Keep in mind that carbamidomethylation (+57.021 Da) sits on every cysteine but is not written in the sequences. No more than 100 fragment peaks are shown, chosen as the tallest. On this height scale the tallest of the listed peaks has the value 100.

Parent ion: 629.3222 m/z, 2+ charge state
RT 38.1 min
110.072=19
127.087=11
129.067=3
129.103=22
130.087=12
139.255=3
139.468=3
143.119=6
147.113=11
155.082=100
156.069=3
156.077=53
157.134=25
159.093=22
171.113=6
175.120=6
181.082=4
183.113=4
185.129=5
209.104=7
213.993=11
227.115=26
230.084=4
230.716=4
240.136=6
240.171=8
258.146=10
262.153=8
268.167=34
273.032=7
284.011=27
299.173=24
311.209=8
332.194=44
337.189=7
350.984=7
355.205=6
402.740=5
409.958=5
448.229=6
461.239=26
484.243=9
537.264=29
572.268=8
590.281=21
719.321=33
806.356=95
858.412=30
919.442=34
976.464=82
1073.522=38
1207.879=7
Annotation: {"internal PG-CO": 127.09, "y1-H2O": 129.10, "y1-NH3": 130.09, "internal GL-CO": 143.12, "y1": 147.11, "internal PG": 155.08, "a2": 157.13, "internal GL": 171.11, "b2": 185.13, "y2-NH3": 258.15, "internal LPG": 268.17, "y3": 332.19, "y4": 461.24, "internal PGLSE": 484.24, "y10++": 537.26, "y5-H2O": 572.27, "y5": 590.28, "y6": 719.32, "y7": 806.36, "y8": 919.44, "y9": 976.46, "y10": 1073.52}
Top candidate: ALPGLSEQ(deam)EGQK [99%]
PTMs: deamidation on Q8
Molecular formula: C53H88N14O21
Share of listed intensity explained: 66%
Taxon: Homo sapiens
Measured neutral mass: 1256.630 Da

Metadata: The origin of the sample is Homo sapiens. Ions fragmented via HCD.